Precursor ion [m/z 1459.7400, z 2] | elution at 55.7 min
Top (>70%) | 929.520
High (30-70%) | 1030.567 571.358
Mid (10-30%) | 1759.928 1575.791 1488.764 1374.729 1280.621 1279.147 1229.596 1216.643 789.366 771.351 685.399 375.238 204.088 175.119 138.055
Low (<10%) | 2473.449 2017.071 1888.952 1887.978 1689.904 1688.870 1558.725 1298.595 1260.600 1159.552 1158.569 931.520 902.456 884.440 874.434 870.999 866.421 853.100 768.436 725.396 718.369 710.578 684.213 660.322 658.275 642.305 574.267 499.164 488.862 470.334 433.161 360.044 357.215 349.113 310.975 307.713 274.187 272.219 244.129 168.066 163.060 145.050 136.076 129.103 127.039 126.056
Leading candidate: SGVISDTELQQALSNGTWTPFNPVTVR selected as M+1
Assignment confidence: fairly confident
PTMs: none
Calculated monoisotopic mass: 2916.4618 Da
Share of listed intensity explained: 69%
Backbone bonds with an ion: 19 of 26
Measured neutral mass: 2917.465 Da (M+1 peak)
Order taken from the database: S1-V3, S5-T7, G16-T17, P20-F21, P23-V24
Peak labels:
ion	m/z
y1	175.119
b3	244.129
y2	274.187
b4	357.215
y3	375.238
internal SDTE	433.161
y5	571.358
b7-H2O	642.305
b7	660.322
y6	685.399
b8-H2O	771.351
b8	789.366
b9-H2O	884.440
b9	902.456
y8	929.520
y9	1030.567
b11	1158.569
y10	1216.643
b12	1229.596
y12	1374.729
y13	1488.764
y14	1575.791
y15	1688.870
y16	1759.928
y17	1887.978

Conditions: Taxon: Homo sapiens. The protease used was trypsin. The fragmentation method was HCD.